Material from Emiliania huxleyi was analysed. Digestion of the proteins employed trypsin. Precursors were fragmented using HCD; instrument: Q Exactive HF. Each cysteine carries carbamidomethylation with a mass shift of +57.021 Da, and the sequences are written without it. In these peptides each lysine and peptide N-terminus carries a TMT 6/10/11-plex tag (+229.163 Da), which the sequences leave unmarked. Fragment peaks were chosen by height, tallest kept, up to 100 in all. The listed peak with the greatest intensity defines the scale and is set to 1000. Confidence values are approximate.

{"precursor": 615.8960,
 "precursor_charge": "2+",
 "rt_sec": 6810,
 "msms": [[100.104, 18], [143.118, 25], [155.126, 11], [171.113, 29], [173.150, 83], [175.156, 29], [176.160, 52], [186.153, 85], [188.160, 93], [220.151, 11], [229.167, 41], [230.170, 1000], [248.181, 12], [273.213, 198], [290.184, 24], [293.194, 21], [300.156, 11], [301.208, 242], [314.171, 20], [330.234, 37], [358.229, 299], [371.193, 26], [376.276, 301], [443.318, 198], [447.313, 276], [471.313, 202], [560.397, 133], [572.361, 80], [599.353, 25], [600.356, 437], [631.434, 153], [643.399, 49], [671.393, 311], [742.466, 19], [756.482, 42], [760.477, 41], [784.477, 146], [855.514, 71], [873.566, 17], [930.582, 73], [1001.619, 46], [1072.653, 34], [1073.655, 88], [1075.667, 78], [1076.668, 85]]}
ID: AGLEALAK (prob. 99%)
Chemical formula: C50[13C]8H101N11[15N]2O15; From protein: Light harvesting protein (Lhcf21_1, R1CGG7); Residues: 23-30; Order not fixed by the main ion series: none
Annotated peaks: {"whole tag": 230.170, "b4+": 600.356, "b5+": 671.393, "y1+": 376.276, "b2+": 358.229, "y2+": 447.313, "b1+": 301.208, "b3+": 471.313, "a1+": 273.213, "a3+": 443.318, "y4+": 631.434, "b6+": 784.477, "y3+": 560.397, "a4+": 572.361, "y7+": 930.582, "b7+": 855.514, "a5+": 643.399, "a6+": 756.482, "y5+": 760.477, "a2+": 330.234, "internal-GL": 171.113, "internal-GLEA": 371.193, "internal-GL-CO": 143.118, "internal-LEA": 314.171, "y5-H2O+": 742.466, "y6+": 873.566, "internal-GLE": 300.156}